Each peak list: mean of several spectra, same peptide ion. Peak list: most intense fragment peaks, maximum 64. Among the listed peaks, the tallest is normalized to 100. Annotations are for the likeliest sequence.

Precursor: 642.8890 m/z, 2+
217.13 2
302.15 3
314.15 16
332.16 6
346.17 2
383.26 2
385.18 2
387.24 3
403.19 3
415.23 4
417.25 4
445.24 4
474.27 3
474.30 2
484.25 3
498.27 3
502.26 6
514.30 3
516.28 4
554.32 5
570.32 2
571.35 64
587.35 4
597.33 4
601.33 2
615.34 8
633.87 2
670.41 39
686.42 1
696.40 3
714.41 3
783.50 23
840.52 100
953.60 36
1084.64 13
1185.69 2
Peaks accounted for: 474.30 (y4); 571.35 (y5 +P); 670.41 (y6 +V); 783.50 (y7 +L); 840.52 (y8 +G); 953.60 (y9 +L); 1084.64 (y10 +M); 1185.69 (y11 +T); 332.16 (b3 +VTM); 445.24 (b4 +L); 502.26 (b5 +G); 615.34 (b6 +L); 714.41 (b7 +V); 554.32 (y5-NH3); 314.15 (b3-H2O); 484.25 (b5-H2O); 597.33 (b6-H2O); 696.40 (b7-H2O); 417.25 (a4); 474.27 (a5); 587.35 (a6); 686.42 (a7); 633.87 (precursor-H2O^2+); 302.15 (internal MLG); 346.17 (internal TML); 383.26 (internal LGLV); 403.19 (internal TMLG); 415.23 (internal MLGL)
Ranking:
1. VTMLGLVPSIVR, very high, 99%
Molecular formula: C58H105N15O15S
Calculated mass: 1283.7635 Da
Order taken from the database: S9-R12

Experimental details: Taxonomy: Zea mays. Ion dissociation was performed by CID.